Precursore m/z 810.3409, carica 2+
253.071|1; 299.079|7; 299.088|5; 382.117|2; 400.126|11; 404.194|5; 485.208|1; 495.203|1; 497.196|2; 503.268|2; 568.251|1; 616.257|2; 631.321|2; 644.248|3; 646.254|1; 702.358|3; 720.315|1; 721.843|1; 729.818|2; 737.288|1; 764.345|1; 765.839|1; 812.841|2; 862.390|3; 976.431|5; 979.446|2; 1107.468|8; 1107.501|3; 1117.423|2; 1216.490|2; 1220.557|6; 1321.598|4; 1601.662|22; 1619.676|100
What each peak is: nothing assigned
Best hit: none found
Neutral mass: 1618.667 Da

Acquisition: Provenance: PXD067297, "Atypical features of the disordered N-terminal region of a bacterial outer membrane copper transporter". Taxon: Caulobacter vibrioides NA1000. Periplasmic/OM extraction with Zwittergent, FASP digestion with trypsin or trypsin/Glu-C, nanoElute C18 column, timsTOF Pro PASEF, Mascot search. Recorded for this sample: strain: NA1000; medium: PYE. Proteins were subjected to digestion with trypsin. Mass spectrometer: timsTOF Pro.